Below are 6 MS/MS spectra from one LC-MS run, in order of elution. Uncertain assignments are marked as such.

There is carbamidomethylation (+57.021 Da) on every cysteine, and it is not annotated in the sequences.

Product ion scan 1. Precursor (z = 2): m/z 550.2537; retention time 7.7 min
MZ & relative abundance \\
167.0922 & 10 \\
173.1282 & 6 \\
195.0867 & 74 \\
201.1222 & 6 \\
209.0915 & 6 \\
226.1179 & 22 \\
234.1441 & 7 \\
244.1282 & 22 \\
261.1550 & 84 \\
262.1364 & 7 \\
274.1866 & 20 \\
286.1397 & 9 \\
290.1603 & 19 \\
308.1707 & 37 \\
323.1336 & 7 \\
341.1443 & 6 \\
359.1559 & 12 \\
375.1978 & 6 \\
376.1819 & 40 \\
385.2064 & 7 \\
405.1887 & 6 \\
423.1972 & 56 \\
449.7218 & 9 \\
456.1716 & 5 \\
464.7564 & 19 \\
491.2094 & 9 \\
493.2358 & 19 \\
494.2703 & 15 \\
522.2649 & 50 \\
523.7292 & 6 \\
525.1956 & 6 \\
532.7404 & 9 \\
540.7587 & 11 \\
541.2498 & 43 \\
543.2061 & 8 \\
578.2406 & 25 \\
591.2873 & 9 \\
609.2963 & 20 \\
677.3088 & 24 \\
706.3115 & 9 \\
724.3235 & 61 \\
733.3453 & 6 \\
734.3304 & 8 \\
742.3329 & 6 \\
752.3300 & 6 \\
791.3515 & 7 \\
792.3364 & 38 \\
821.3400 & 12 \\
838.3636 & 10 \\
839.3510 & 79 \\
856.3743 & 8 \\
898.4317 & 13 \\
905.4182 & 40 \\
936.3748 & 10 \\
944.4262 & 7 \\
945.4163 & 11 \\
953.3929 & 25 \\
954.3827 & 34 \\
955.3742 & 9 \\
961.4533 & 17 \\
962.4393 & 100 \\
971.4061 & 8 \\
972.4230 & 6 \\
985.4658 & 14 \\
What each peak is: 962.4393 [y9], 261.1550 [y2], 839.3510 [b8], 195.0867 [b2], 724.3235 [b7], 423.1972 [b4], 522.2649 [b5], 541.2498 [parent-H2O++], 905.4182 [y8], 376.1819 [y3], 792.3364 [y7], 308.1707 [b3], 953.3929 [b9], 578.2406 [y5], 677.3088 [y6], 244.1282 [y2-NH3], 609.2963 [b6], 290.1603 [b3-H2O], 494.2703 [a5], 821.3400 [b8-H2O], 359.1559 [y3-NH3], 945.4163 [y9-NH3], 936.3748 [b9-NH3], 167.0922 [a2], 591.2873 [b6-H2O], 706.3115 [b7-H2O], 286.1397 [int(GID)], 491.2094 [y4], 385.2064 [int(GIDV)], 944.4262 [y9-H2O], 405.1887 [b4-H2O]
ID: HGIDVSDN(deam)NK (98%)
Formula: C44H70N14O19
Calculated monoisotopic mass: 1098.4942 Da
Error: -1.2 ppm
Share of listed intensity explained: 74%
Backbone bonds with an ion: 9 of 9
Organism: Saccharomyces cerevisiae
Residues the ladder does not order: none

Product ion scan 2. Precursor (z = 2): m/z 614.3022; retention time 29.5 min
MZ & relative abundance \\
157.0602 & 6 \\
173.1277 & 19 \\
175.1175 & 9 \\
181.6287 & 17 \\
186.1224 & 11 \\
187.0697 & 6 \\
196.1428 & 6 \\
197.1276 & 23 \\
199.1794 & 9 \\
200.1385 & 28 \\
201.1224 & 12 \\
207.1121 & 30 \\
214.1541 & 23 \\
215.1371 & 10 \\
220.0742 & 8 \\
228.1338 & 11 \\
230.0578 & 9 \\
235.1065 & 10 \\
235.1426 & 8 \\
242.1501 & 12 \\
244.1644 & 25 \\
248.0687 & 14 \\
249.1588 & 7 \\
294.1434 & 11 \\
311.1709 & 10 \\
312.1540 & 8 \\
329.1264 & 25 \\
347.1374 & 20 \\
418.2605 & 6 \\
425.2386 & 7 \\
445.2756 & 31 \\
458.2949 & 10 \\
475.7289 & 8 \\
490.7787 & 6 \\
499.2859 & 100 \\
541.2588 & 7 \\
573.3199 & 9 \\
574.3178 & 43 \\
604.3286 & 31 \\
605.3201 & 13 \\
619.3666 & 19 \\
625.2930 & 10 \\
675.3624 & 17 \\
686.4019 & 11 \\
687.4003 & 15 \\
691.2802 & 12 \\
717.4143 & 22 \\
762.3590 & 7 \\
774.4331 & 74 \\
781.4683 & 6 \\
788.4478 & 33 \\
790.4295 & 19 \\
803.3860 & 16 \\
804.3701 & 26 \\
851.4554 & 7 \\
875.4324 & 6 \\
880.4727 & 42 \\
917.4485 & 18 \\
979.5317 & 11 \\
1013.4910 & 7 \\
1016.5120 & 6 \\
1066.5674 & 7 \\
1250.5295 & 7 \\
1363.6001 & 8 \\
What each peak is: 880.4727 [y8], 604.3286 [y6], 329.1264 [b3-H2O], 717.4143 [y7], 347.1374 [b3], 248.0687 [b2], 979.5317 [y9], 230.0578 [b2-H2O], 220.0742 [a2], 1066.5674 [y10], 418.2605 [y4]
ID: CSVYIGEGTLK as its M+1 isotope (90%)
Formula: C53H87N13O18S
Calculated monoisotopic mass: 1225.6013 Da
Share of listed intensity explained: 18%
Backbone bonds with an ion: 6 of 10
Organism: Saccharomyces cerevisiae
Residues the ladder does not order: G6-E7, G8-K11

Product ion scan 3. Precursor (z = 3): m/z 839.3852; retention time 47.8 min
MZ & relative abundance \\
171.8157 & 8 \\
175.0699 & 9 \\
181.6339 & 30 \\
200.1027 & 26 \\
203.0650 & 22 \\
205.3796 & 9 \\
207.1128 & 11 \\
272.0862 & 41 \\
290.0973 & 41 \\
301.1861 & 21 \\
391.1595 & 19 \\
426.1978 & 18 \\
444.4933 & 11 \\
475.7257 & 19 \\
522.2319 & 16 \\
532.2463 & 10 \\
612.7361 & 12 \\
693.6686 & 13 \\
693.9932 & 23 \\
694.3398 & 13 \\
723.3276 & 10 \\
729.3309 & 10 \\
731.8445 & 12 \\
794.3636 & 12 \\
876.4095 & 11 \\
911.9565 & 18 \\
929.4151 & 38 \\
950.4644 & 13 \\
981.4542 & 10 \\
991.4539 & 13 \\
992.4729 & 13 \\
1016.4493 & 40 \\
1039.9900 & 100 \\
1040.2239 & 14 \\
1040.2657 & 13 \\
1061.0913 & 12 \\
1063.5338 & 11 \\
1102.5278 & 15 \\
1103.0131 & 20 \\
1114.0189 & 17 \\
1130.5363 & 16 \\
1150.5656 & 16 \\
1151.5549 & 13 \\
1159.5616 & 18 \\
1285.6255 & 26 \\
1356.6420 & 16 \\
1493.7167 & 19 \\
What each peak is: 1039.9900 [y20++], 290.0973 [b3], 272.0862 [b3-H2O], 1016.4493 [y9], 929.4151 [y8], 1285.6255 [y12], 203.0650 [b2], 1493.7167 [y14], 391.1595 [y3-NH3], 522.2319 [y5], 991.4539 [y19++], 175.0699 [a2]
ID: SDSFPCASAVHAGVISPFYGGCTK as its M+1 isotope (90%)
Formula: C110H163N29O35S2
Calculated monoisotopic mass: 2514.1308 Da
Share of listed intensity explained: 43%
Backbone bonds with an ion: 9 of 23
Organism: Saccharomyces cerevisiae
Residues the ladder does not order: S1-D2, C6-V10, H11-A12, G13-I15, P17-Y19, G20-K24

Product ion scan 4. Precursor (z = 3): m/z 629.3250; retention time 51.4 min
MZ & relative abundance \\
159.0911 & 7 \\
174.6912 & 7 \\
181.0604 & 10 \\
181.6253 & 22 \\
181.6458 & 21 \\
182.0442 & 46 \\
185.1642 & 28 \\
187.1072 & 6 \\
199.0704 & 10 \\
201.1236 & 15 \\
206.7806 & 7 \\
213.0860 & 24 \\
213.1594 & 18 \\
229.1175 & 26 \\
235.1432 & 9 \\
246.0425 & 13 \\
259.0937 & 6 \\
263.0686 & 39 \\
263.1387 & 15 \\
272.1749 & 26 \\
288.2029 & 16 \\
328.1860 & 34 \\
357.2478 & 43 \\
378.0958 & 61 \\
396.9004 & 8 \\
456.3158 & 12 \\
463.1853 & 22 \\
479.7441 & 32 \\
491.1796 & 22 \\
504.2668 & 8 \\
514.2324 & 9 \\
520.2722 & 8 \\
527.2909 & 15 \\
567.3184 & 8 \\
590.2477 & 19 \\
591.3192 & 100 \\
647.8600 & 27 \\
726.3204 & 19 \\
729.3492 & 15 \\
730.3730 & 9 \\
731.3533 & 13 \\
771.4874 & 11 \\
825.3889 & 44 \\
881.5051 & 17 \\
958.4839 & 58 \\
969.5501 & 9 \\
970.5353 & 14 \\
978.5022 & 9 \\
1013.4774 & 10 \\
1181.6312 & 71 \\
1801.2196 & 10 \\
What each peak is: 591.3192 [y10++], 1181.6312 [y10], 378.0958 [b3], 357.2478 [y3], 263.0686 [b2], 328.1860 [int(DIV)], 647.8600 [y11++], 463.1853 [a4], 491.1796 [b4], 590.2477 [b5], 726.3204 [int(PDVNYH)], 456.3158 [y4], 199.0704 [b2-CH4SO], 969.5501 [y8]
ID: DM(ox)DIVIPDVNYHVPIK as its M+2 isotope (99%)
Formula: C85H134N20O26S
Calculated monoisotopic mass: 1882.9499 Da
Share of listed intensity explained: 44%
Backbone bonds with an ion: 8 of 15
Organism: Saccharomyces cerevisiae
Residues the ladder does not order: D1-M2, P7-D8, V9-H12, P14-K16

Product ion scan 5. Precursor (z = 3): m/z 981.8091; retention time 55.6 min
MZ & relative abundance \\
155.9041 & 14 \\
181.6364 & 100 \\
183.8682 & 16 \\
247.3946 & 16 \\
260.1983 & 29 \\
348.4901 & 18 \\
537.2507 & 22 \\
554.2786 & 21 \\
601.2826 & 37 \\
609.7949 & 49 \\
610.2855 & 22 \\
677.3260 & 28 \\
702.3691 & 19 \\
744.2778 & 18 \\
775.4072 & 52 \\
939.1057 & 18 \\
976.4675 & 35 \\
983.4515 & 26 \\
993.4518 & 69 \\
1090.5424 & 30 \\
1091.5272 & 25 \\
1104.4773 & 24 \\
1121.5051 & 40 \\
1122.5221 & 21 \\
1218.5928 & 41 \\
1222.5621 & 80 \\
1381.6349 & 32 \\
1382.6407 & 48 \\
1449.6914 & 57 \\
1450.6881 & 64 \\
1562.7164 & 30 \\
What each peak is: 1222.5621 [y10], 993.4518 [y8], 1450.6881 [y12 isotope], 1449.6914 [y12], 775.4072 [b7], 609.7949 [b11++], 1382.6407 [b12 isotope], 1218.5928 [b11], 1121.5051 [y9], 601.2826 [b11-NH3++], 976.4675 [b9], 1381.6349 [b12], 1090.5424 [b10], 260.1983 [y2], 1104.4773 [y9-NH3], 537.2507 [b10-NH3++]
ID: GYRN(deam)GLLSNNQYINLTQCDTLEDLK (80%); else none of these (20%)

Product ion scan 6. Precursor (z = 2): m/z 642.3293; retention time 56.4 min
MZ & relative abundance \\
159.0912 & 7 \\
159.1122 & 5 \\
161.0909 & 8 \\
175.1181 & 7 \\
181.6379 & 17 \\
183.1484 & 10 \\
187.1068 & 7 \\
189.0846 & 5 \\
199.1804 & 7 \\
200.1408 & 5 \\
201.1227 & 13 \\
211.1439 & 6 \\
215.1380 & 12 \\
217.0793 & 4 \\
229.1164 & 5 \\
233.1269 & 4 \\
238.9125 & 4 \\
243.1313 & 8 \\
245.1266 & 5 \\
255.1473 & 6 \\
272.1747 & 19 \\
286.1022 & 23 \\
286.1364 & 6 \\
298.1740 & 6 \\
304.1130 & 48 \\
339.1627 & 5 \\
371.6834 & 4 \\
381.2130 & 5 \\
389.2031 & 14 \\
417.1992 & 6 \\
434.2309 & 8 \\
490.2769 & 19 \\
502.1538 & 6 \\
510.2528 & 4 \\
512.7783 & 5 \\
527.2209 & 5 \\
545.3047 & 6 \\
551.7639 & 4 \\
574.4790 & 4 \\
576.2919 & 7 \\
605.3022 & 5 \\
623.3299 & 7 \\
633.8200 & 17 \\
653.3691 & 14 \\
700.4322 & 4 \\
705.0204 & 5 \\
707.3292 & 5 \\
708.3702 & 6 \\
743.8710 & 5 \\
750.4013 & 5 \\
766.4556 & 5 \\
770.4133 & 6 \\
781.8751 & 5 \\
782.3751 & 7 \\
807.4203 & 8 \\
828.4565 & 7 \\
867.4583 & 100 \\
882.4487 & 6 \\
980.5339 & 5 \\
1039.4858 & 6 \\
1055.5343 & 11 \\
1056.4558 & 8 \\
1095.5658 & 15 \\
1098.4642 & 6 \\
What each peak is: 867.4583 [y7], 304.1130 [b3], 286.1022 [b3-H2O], 633.8200 [parent-NH3++], 1095.5658 [y9], 389.2031 [a4], 201.1227 [int(DI-CO)], 215.1380 [int(LE-CO)], 183.1484 [int(IP-CO)], 243.1313 [int(LE)], 434.2309 [y7++], 161.0909 [a2], 623.3299 [y5], 417.1992 [b4], 770.4133 [y6], 211.1439 [int(IP)], 381.2130 [y3], 189.0846 [b2], 980.5339 [y8], 229.1164 [int(DI)], 245.1266 [int(PF)], 510.2528 [y4], 217.0793 [int(ES)]
ID: TSDIPFLESFK (99%)
Formula: C60H90N12O19
Calculated monoisotopic mass: 1282.6445 Da
Error: -0.4 ppm
Share of listed intensity explained: 54%
Backbone bonds with an ion: 7 of 10
Organism: Saccharomyces cerevisiae
Specificity: one end was not made by the enzyme
Residues the ladder does not order: T1-S2, S9-K11

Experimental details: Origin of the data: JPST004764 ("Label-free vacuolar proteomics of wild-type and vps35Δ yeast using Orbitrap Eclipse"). Species sampled: Saccharomyces cerevisiae. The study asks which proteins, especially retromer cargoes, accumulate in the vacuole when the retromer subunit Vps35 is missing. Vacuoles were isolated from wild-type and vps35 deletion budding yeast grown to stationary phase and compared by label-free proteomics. Experimental condition: strain: BY4741; material: isolated vacuoles; genotype: vps35 deletion; time: stationary phase. Proteins were proteolysed with trypsin. Mass spectrometer: Orbitrap Eclipse. Fragmentation method: HCD.